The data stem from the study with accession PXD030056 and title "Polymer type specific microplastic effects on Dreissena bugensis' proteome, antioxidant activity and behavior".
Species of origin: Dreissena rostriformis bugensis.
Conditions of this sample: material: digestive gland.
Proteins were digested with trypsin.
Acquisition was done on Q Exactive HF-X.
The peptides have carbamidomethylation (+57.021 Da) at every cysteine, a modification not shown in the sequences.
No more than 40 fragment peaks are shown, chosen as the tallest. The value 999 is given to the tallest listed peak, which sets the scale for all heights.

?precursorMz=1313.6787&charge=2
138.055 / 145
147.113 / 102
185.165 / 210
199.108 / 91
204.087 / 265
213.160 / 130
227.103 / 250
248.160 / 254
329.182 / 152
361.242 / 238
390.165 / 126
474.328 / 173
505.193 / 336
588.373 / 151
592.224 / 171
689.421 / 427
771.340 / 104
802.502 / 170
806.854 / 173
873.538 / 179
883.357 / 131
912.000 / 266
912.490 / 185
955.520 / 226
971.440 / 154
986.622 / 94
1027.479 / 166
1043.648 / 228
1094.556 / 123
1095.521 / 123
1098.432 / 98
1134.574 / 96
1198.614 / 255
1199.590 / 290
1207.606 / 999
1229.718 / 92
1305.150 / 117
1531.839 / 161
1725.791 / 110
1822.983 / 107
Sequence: VIPEYDSPGHSQSWGLAITNLLTK, very high, 99%
Mods: none; Calculated monoisotopic mass: 2625.3439 Da
Marked peaks:
138.055 / 145 <unassigned>
147.113 / 102 <y1>
185.165 / 210 <a2>
199.108 / 91 <int(PE-CO)>
204.087 / 265 <unassigned>
213.160 / 130 <b2>
227.103 / 250 <int(PE)>
248.160 / 254 <y2>
329.182 / 152 <int(ITN)>
361.242 / 238 <y3>
390.165 / 126 <int(PEY)>
474.328 / 173 <y4>
505.193 / 336 <int(PEYD)>
588.373 / 151 <y5>
592.224 / 171 <int(PEYDS)>
689.421 / 427 <y6>
771.340 / 104 <unassigned>
802.502 / 170 <y7>
806.854 / 173 <unassigned>
873.538 / 179 <y8>
883.357 / 131 <unassigned>
912.000 / 266 <y17^2>
912.490 / 185 <unassigned>
955.520 / 226 <y18^2>
971.440 / 154 <unassigned>
986.622 / 94 <y9>
1027.479 / 166 <unassigned>
1043.648 / 228 <y10>
1094.556 / 123 <y20^2>
1095.521 / 123 <b10>
1098.432 / 98 <unassigned>
1134.574 / 96 <unassigned>
1198.614 / 255 <y22-H2O^2>
1199.590 / 290 <unassigned>
1207.606 / 999 <y22^2>
1229.718 / 92 <y11>
1305.150 / 117 <parent-NH3^2>
1531.839 / 161 <y14>
1725.791 / 110 <unassigned>
1822.983 / 107 <y17>